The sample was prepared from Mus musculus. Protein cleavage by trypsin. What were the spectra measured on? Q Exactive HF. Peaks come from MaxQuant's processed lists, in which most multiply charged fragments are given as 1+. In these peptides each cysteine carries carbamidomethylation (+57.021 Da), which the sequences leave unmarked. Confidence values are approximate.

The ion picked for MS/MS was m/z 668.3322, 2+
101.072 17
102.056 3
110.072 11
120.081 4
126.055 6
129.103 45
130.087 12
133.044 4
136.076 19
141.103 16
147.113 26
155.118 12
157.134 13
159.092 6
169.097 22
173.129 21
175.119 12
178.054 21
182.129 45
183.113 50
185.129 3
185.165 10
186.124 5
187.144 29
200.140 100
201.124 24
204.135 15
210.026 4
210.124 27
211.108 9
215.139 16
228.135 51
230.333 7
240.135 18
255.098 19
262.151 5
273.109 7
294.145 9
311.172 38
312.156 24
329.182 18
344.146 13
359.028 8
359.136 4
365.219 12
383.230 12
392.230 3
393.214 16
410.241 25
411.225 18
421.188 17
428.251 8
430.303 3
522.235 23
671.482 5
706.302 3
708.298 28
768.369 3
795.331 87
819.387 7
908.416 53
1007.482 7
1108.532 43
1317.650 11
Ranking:
1. QVTVISGETGCGK 99%
Modifications: only the fixed ones | Matched intensity: 66% | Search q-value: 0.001 | Protein's organism: Mus musculus | Cleavage: one end was not made by the enzyme | Residues the ladder does not order: Q1-V2, G7-E8, G10-C11
Fragment assignments:
y1 147.113
y2 204.135
y4 421.188
y5 522.235
y7 708.298
y8 795.331
y9 908.416
y10 1007.482
y11 1108.532
b2 228.135
b3 329.182
b4 428.251
y1-H2O 129.103
y1-NH3 130.087
y2-H2O 186.124
b2-H2O 210.124
b2-NH3 211.108
b3-H2O 311.172
b3-NH3 312.156
b4-H2O 410.241
b4-NH3 411.225
a1 101.072
a2 200.140
int VT-CO 173.129
int VT-H2O 183.113
int VT 201.124
immonium E 102.056
immonium C(cam) 133.044